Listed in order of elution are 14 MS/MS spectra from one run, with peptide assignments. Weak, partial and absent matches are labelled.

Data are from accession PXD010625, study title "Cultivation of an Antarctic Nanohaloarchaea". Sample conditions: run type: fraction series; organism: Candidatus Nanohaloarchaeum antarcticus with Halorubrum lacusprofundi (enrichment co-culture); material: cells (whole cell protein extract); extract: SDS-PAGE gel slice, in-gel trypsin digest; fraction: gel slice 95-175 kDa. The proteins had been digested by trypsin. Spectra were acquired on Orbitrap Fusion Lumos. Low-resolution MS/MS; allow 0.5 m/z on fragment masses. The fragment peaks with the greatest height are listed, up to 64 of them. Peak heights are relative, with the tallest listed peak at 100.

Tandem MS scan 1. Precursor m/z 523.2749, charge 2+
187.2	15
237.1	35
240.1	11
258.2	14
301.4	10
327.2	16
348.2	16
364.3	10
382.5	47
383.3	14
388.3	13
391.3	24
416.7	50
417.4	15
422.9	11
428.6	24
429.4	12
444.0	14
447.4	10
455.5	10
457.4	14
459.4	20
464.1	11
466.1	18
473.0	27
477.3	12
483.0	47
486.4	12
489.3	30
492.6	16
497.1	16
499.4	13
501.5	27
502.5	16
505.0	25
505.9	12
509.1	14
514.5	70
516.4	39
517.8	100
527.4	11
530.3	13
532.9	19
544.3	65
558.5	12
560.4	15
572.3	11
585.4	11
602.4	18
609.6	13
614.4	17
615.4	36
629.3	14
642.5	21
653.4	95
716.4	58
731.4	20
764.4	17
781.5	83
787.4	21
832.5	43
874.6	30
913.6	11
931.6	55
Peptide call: TYQHVIER
Match probability: 98%
Chemical formula: C46H72N14O14; Calculated monoisotopic mass: 1044.5352 Da; Error: +0.0 ppm; Neutral mass: 1044.535 Da; Residues whose order the peaks leave open: I6-R8
Labelled peaks: 417.4 y3, 516.4 y4, 653.4 y5, 327.2 y5++, 781.5 y6, 391.3 y6++, 473.0 y7++, 530.3 b4, 629.3 b5, 764.4 y6-NH3, 237.1 a2, 514.5 precursor-H2O++

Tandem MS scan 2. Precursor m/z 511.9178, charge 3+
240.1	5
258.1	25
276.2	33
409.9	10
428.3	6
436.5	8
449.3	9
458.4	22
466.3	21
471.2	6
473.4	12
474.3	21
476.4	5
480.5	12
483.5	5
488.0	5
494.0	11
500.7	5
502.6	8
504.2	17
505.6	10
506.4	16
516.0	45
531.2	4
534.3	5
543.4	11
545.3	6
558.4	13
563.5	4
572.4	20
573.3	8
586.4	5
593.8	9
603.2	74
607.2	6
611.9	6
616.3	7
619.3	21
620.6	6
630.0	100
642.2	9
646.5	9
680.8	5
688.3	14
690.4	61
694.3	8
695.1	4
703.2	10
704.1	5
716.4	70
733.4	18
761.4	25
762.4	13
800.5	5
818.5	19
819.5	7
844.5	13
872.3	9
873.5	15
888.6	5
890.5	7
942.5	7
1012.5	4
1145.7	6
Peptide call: DRSDEIKADIDEK
Match probability: 99%
Chemical formula: C62H104N18O27; Calculated monoisotopic mass: 1532.7318 Da; Error: -0.2 ppm; Neutral mass: 1532.732 Da; Residues whose order the peaks leave open: D1-D4
Labelled peaks: 276.2 y2, 504.2 y4, 619.3 y5, 690.4 y6, 818.5 y7, 409.9 y7++, 466.3 y8++, 474.3 b4, 603.2 b5, 716.4 b6, 844.5 b7, 458.4 b8++, 516.0 b9++, 572.4 b10++, 630.0 b11++, 694.3 b12++, 258.1 y2-H2O, 800.5 y7-H2O, 449.3 b8-H2O++, 1012.5 b9-H2O, 819.5 y7 iso1

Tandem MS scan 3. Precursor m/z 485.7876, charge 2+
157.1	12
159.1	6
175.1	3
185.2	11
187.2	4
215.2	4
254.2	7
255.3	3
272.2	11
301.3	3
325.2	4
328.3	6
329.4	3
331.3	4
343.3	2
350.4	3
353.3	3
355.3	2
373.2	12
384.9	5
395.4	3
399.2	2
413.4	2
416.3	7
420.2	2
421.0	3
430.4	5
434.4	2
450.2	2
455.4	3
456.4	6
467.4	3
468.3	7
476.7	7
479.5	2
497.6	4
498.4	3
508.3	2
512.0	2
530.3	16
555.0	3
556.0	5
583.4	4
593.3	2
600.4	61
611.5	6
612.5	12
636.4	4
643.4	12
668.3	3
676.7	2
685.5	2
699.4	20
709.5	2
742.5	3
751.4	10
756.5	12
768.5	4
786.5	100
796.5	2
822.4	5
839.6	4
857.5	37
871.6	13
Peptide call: LASVNLTPR
Match probability: 99%
Chemical formula: C42H75N13O13; Calculated monoisotopic mass: 969.5607 Da; Error: -0.1 ppm; Neutral mass: 969.561 Da; Residues whose order the peaks leave open: S3-V4, N5-L6, T7-P8
Labelled peaks: 175.1 y1, 373.2 y3, 600.4 y5, 786.5 y7, 857.5 y8, 185.2 b2, 796.5 b8, 355.3 y3-H2O, 583.4 y5-NH3, 839.6 y8-H2O, 353.3 b4-H2O, 157.1 y1-H2O or a2, 272.2 y2 or b3, 699.4 y6 or b7

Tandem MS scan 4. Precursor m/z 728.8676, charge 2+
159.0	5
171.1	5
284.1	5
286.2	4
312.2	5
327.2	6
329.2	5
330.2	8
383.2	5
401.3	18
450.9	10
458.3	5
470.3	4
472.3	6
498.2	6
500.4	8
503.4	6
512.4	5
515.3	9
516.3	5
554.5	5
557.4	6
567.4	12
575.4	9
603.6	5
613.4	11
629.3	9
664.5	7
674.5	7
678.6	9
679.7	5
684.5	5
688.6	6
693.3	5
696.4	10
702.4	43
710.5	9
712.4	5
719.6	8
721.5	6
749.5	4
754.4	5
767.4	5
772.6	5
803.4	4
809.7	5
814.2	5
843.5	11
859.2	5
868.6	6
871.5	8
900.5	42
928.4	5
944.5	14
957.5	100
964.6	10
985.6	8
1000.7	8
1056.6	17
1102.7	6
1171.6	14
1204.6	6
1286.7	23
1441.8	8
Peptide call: AVDDVGPEVAESIR
Match probability: 99%
Chemical formula: C61H101N17O24; Calculated monoisotopic mass: 1455.7205 Da; Error: +0.1 ppm; Neutral mass: 1455.721 Da; Residues whose order the peaks leave open: A10-R14
Labelled peaks: 575.4 y5, 674.5 y6, 803.4 y7, 900.5 y8, 450.9 y8++, 957.5 y9, 1056.6 y10, 1171.6 y11, 1286.7 y12, 693.3 y13++, 171.1 b2, 286.2 b3, 401.3 b4, 500.4 b5, 383.2 b4-H2O, 472.3 a5

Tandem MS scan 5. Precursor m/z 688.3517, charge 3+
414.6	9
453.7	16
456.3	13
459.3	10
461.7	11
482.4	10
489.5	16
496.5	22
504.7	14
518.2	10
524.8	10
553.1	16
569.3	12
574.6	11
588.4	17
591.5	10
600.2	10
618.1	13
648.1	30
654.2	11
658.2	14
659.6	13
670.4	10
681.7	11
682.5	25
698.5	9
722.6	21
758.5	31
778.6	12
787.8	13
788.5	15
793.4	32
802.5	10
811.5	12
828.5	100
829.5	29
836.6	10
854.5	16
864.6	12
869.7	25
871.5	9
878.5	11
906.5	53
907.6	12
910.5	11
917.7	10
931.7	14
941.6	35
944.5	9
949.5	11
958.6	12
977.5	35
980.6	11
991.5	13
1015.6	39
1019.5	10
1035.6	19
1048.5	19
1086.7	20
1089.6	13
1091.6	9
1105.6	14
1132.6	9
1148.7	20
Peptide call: YRDEATGLAAGEAAVEIAQK
Match probability: 90%
Chemical formula: C88H143N25O32; Calculated monoisotopic mass: 2062.0331 Da; Error: +0.1 ppm; Neutral mass: 2062.033 Da; Residues whose order the peaks leave open: Y1-G7, A14-V15, I17-K20
Labelled peaks: 459.3 y4, 588.4 y5, 758.5 y7, 829.5 y8, 958.6 y9, 1015.6 y10, 1086.7 y11, 793.4 b7, 906.5 b8, 453.7 b8++, 977.5 b9, 1048.5 b10, 524.8 b10++, 1105.6 b11, 618.1 b12++, 670.4 y6-NH3, 811.5 y8-H2O, 878.5 a8, 949.5 a9, 941.6 y9-NH3 or y19-H2O++, 907.6 b8 iso1

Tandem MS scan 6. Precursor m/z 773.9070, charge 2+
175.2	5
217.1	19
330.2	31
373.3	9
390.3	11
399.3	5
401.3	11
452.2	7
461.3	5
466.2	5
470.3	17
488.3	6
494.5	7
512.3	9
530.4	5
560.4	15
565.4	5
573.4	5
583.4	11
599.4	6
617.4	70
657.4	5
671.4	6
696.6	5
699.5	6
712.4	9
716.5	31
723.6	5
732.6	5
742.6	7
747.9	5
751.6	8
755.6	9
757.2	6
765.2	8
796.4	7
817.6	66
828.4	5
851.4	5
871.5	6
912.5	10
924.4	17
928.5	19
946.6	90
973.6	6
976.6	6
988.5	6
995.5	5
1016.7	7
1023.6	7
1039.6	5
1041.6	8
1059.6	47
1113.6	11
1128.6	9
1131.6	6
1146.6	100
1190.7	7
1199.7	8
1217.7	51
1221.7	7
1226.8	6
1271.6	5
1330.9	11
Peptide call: SELASLETVGGISQR
Match probability: 99%
Chemical formula: C64H111N19O25; Calculated monoisotopic mass: 1545.7999 Da; Error: -0.3 ppm; Neutral mass: 1545.799 Da; Residues whose order the peaks leave open: S1-E2, G11-I12, S13-Q14
Labelled peaks: 175.2 y1, 390.3 y3, 560.4 y5, 617.4 y6, 716.5 y7, 817.6 y8, 946.6 y9, 1059.6 y10, 530.4 y10++, 1146.6 y11, 1217.7 y12, 1330.9 y13, 217.1 b2, 330.2 b3, 401.3 b4, 488.3 b5, 599.4 y6-H2O, 699.5 y7-NH3, 928.5 y9-H2O, 1041.6 y10-H2O, 1128.6 y11-H2O, 1199.7 y12-H2O, 470.3 b5-H2O, 583.4 b6-H2O, 712.4 b7-H2O, 912.5 b9-H2O, 373.3 a4, 573.4 a6, 765.2 precursor-H2O++

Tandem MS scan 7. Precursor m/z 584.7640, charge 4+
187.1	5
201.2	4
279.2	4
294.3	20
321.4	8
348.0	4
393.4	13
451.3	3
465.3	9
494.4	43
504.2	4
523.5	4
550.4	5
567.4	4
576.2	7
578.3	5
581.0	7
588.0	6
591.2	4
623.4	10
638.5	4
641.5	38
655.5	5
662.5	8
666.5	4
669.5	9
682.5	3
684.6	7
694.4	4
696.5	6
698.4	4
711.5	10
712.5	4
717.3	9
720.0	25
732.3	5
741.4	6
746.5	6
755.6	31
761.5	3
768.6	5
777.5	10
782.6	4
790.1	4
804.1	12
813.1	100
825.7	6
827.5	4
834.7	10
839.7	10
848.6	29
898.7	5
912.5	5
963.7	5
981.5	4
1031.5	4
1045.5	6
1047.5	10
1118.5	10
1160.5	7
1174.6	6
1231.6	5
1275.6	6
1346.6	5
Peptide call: ADYDLSKHDEYGDDAFTVFK
Match probability: 99%
Chemical formula: C105H146N24O37; Calculated monoisotopic mass: 2335.0281 Da; Error: -0.5 ppm; Neutral mass: 2335.027 Da; Residues whose order the peaks leave open: A1-D2, Y3-D4, S6-D9, G12-D13, F19-K20
Labelled peaks: 294.3 y2, 393.4 y3, 494.4 y4, 641.5 y5, 321.4 y5++, 827.5 y7, 187.1 b2, 465.3 b4, 578.3 b5, 1045.5 b9, 523.5 b9++, 1174.6 b10, 588.0 b10++, 669.5 b11++, 755.6 b13++, 813.1 b14++, 848.6 b15++, 623.4 y5-H2O, 981.5 y9-H2O, 711.5 y18-H2O+++, 912.5 b8-H2O, 804.1 b14-H2O++, 839.7 b15-H2O++

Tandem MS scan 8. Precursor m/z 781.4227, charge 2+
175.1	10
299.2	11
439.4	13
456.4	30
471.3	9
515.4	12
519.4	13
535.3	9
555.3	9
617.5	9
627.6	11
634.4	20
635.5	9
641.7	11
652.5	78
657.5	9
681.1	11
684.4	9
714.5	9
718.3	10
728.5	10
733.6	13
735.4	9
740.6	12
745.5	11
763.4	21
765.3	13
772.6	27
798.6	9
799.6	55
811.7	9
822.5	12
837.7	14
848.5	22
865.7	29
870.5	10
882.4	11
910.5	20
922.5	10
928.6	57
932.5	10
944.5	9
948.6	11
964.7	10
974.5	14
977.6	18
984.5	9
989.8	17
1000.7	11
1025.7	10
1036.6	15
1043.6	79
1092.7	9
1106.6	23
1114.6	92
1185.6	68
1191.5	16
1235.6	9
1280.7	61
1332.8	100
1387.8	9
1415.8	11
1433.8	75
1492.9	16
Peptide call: KTFAADEFPVPAIR
Match probability: 99%
Chemical formula: C73H112N18O20; Calculated monoisotopic mass: 1560.8300 Da; Error: +0.5 ppm; Neutral mass: 1560.831 Da; Residues whose order the peaks leave open: P11-I13
Labelled peaks: 175.1 y1, 456.4 y4, 555.3 y5, 652.5 y6, 799.6 y7, 928.6 y8, 1043.6 y9, 1114.6 y10, 1185.6 y11, 1332.8 y12, 1433.8 y13, 519.4 b5, 634.4 b6, 763.4 b7, 910.5 b8, 1106.6 b10, 1387.8 b13, 439.4 y4-NH3, 1415.8 y13-H2O, 745.5 b7-H2O, 735.4 a7, 882.4 a8, 772.6 precursor-H2O++, 635.5 b6 iso1

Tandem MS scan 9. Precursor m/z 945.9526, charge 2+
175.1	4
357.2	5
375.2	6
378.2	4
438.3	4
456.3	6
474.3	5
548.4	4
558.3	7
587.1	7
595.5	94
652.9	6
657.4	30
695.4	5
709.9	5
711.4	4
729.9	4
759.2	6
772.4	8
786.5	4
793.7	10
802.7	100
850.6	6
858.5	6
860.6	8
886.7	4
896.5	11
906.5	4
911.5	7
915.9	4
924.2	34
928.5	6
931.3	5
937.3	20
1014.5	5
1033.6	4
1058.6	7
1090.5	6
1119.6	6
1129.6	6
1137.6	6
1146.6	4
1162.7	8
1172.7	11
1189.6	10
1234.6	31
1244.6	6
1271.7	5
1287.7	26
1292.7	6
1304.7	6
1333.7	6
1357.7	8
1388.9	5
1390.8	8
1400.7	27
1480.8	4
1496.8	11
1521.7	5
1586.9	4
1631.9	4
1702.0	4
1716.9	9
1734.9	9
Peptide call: TADSVIDNFRDVYYGR
Match probability: 99%
Chemical formula: C83H123N23O28; Calculated monoisotopic mass: 1889.8908 Da; Error: -0.1 ppm; Neutral mass: 1889.891 Da; Residues whose order the peaks leave open: T1-D3, N8-F9, Y14-G15
Labelled peaks: 175.1 y1, 558.3 y4, 657.4 y5, 772.4 y6, 928.5 y7, 1189.6 y9, 595.5 y9++, 1304.7 y10, 652.9 y10++, 802.7 y13++, 375.2 b4, 474.3 b5, 1119.6 b10, 1234.6 b11, 1333.7 b12, 1496.8 b13, 1716.9 b15, 378.2 y3-NH3, 911.5 y7-NH3, 1058.6 y8-NH3, 1172.7 y9-NH3, 1287.7 y10-NH3, 1400.7 y11-NH3, 1586.9 y13-NH3, 357.2 b4-H2O, 456.3 b5-H2O, 1631.9 a14, 937.3 precursor-H2O++

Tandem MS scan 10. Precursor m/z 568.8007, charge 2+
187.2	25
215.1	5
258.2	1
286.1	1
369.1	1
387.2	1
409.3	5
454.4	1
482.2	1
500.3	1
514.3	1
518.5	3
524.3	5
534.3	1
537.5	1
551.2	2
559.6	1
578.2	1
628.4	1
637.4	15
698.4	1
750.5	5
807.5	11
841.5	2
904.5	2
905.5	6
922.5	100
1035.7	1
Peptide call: TLDGYIGEIR
Match probability: 80%
Other candidates: TLDGIYGEIR (prob. 5%)
Neutral mass: 1135.587 Da
Labelled peaks (top candidate): 750.5 y6, 807.5 y7, 922.5 y8, 518.5 y9++, 215.1 b2, 387.2 b4, 904.5 y8-H2O, 905.5 y8-NH3, 187.2 a2

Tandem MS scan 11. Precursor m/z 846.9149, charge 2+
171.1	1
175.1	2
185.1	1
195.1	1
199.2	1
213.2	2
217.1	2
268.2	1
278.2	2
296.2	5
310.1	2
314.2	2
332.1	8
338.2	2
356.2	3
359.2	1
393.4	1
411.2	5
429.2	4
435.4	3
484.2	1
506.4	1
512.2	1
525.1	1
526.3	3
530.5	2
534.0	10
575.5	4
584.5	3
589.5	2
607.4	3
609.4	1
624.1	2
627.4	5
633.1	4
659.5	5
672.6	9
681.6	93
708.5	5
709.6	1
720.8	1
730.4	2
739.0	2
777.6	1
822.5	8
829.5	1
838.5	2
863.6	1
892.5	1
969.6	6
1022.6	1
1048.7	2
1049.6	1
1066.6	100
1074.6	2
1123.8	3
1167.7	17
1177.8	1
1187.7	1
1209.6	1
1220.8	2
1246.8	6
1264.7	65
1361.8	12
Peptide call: TDDPPTPFNTTAFIR
Match probability: 99%
Chemical formula: C76H113N19O25; Calculated monoisotopic mass: 1691.8155 Da; Error: -0.1 ppm; Neutral mass: 1691.815 Da; Residues whose order the peaks leave open: T1-D3, T11-A12, F13-I14
Labelled peaks: 175.1 y1, 435.4 y3, 607.4 y5, 708.5 y6, 822.5 y7, 969.6 y8, 1066.6 y9, 534.0 y9++, 1167.7 y10, 584.5 y10++, 1264.7 y11, 633.1 y11++, 1361.8 y12, 681.6 y12++, 332.1 b3, 429.2 b4, 526.3 b5, 627.4 b6, 1048.7 y9-H2O, 575.5 y10-H2O++, 1246.8 y11-H2O, 672.6 y12-H2O++, 411.2 b4-H2O, 709.6 y6 iso1

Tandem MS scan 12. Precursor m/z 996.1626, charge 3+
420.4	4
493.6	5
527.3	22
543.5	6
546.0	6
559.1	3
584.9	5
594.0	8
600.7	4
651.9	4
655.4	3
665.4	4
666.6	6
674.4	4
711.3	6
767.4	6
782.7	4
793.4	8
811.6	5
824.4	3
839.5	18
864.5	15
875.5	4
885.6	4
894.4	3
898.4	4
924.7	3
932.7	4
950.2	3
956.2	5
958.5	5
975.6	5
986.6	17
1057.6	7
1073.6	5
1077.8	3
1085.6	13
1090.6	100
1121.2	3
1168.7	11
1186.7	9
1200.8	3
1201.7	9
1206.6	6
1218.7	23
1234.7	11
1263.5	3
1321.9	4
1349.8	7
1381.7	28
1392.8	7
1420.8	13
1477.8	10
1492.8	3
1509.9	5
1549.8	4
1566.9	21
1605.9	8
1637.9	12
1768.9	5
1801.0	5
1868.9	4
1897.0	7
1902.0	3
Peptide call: GRVVDPSGAFVTYAGQYQPEAQTFLER
Match probability: 98%
Chemical formula: C134H200N36O42; Calculated monoisotopic mass: 2985.4621 Da; Error: +1.3 ppm; Neutral mass: 2985.466 Da; Residues whose order the peaks leave open: G1-D5, P6-A9, P19-E20, T23-R27
Labelled peaks: 665.4 y5, 793.4 y6, 864.5 y7, 1090.6 y9, 546.0 y9++, 1218.7 y10, 1381.7 y11, 1509.9 y12, 1566.9 y13, 1637.9 y14, 1801.0 y15, 1902.0 y16, 527.3 b5, 839.5 b9, 420.4 b9++, 986.6 b10, 1085.6 b11, 543.5 b11++, 1186.7 b12, 594.0 b12++, 1349.8 b13, 1420.8 b14, 1477.8 b15, 1605.9 b16, 1768.9 b17, 1897.0 b18, 975.6 y8-H2O, 1073.6 y9-NH3, 1200.8 y10-H2O, 1201.7 y10-NH3, 1492.8 y12-NH3, 1549.8 y13-NH3, 1168.7 b12-H2O, 666.6 b13-H2O++, 958.5 a10, 1057.6 a11

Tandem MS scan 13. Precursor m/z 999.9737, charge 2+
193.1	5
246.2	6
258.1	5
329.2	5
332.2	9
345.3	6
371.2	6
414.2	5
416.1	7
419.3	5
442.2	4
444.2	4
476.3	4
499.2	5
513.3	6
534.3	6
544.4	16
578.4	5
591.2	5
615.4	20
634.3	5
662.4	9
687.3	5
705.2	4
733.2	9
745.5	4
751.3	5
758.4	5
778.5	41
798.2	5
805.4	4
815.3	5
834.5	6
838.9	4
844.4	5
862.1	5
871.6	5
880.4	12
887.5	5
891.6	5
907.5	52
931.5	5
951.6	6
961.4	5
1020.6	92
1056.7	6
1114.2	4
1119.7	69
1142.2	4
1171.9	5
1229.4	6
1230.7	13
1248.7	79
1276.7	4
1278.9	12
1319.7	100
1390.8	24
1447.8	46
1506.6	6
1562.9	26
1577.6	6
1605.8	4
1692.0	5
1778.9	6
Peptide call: GYSEDGAAEVLEYAGAAVAR
Match probability: 99%
Chemical formula: C86H131N23O32; Calculated monoisotopic mass: 1997.9330 Da; Error: -0.1 ppm; Neutral mass: 1997.933 Da; Residues whose order the peaks leave open: G1-Y2, G15-A17, A19-R20
Labelled peaks: 246.2 y2, 345.3 y3, 544.4 y6, 615.4 y7, 778.5 y8, 907.5 y9, 1020.6 y10, 1119.7 y11, 1248.7 y12, 1319.7 y13, 1390.8 y14, 1447.8 y15, 1562.9 y16, 1692.0 y17, 1778.9 y18, 751.3 b8, 880.4 b9, 1230.7 y12-H2O, 419.3 b4-H2O, 534.3 b5-H2O, 591.2 b6-H2O, 662.4 b7-H2O, 733.2 b8-H2O, 961.4 b10-H2O, 193.1 a2

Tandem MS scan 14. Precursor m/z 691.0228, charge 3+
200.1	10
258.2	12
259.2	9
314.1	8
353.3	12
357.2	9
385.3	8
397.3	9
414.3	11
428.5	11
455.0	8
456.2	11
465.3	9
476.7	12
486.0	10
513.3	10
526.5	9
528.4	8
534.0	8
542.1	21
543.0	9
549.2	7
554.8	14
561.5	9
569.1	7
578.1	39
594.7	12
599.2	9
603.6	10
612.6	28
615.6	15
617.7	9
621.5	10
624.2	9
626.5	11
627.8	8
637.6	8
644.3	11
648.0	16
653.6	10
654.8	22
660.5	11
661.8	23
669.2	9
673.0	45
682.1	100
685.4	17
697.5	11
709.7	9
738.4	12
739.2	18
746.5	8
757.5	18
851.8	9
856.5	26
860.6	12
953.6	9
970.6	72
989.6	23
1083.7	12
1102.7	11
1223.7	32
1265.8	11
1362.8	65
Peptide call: GDEVKDIVNLASVAVVDAQE
Match probability: 90%
Chemical formula: C88H147N23O34; Calculated monoisotopic mass: 2070.0481 Da; Error: -0.7 ppm; Neutral mass: 2070.047 Da; Residues whose order the peaks leave open: G1-D6, V13-A14, V16-E20
Labelled peaks: 561.5 y5, 660.5 y6, 644.3 b6, 757.5 b7, 856.5 b8, 970.6 b9, 1083.7 b10, 578.1 b11++, 621.5 b12++, 258.2 y2-H2O, 569.1 b11-H2O++, 1223.7 b12-H2O, 612.6 b12-H2O++, 697.5 b14-H2O++, 953.6 b9-NH3 or b19-H2O++, 685.4 precursor-H2O+++